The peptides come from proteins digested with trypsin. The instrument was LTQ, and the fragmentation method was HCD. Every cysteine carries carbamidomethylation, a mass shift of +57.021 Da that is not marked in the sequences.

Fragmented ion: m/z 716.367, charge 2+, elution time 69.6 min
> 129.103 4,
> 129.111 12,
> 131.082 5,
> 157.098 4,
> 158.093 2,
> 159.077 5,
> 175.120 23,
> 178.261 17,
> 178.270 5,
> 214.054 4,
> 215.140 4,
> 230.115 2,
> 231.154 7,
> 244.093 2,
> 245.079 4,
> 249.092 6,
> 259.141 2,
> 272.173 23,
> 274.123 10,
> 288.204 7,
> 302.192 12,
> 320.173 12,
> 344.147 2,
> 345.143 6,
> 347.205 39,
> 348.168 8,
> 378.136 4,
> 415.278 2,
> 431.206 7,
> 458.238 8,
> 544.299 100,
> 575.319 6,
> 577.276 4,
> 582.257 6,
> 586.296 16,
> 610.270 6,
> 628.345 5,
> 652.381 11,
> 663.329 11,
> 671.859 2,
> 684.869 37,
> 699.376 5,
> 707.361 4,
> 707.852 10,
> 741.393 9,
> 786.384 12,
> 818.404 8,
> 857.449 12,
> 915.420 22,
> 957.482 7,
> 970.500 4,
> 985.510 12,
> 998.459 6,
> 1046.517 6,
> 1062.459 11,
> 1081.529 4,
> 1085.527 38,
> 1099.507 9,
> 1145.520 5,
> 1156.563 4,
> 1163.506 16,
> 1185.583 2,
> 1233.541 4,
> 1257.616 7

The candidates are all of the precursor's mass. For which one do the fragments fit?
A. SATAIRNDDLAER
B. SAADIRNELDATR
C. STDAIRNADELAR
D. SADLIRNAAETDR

The peptide is SAADIRNELDATR (B). Ion matches (b and y): 3 for A, 12 for B, 2 for C and 3 for D.

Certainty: 99%
Peak labels: 544.299 y9²⁺, 347.205 y3, 1085.527 b10, 175.120 y1, 707.852 parent-NH3²⁺, 818.404 y7, 1257.616 b12, 957.482 y8-NH3, 575.319 y5, 345.143 b4, 131.082 a2, 159.077 b2, 707.361 parent-H2O²⁺, 970.500 b9, 1156.563 b11, 259.141 y2-NH3, 1185.583 y10-NH3, 230.115 b3, 244.093 int. NE, 158.093 y1-NH3